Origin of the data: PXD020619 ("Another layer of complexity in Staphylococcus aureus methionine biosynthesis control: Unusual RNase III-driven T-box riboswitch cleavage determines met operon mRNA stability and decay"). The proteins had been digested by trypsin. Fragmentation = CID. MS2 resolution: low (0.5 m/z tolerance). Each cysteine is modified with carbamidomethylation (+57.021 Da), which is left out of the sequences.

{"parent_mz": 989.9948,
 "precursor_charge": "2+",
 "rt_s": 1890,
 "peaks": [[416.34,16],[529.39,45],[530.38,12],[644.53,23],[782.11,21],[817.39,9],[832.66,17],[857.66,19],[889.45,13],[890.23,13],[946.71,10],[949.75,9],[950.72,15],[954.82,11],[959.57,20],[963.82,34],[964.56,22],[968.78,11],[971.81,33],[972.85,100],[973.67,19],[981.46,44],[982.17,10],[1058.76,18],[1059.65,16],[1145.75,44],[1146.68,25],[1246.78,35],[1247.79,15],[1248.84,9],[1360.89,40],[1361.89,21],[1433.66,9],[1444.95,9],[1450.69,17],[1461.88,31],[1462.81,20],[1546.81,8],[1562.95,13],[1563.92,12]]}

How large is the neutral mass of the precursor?
Computed: 1977.975 Da. Method: (m/z − 1.00728) × 2.

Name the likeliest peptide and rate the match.
1) SNNTTTNTSSNNVDILKR (0.99)

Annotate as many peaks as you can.
416.34: y(3), 529.39: y(4), 530.38: y(4) M+1, 644.53: y(5), 782.11: y(14)^2, 817.39: b(8)-17, 832.66: y(15)^2, 857.66: y(7), 946.71: y(17)^2, 971.81: y(8), 981.46: precursor-18^2, 1058.76: y(9), 1145.75: y(10), 1146.68: y(10) M+1, 1246.78: y(11), 1247.79: y(11) M+1, 1360.89: y(12), 1361.89: y(12) M+1, 1433.66: b(14)-17, 1450.69: b(14), 1461.88: y(13), 1462.81: y(13) M+1, 1546.81: b(15)-17, 1562.95: y(14), 1563.92: y(14) M+1

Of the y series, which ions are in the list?
y3, y4, y5, y7, y8, y9, y10, y11, y12, y13, y14, y15 and y17.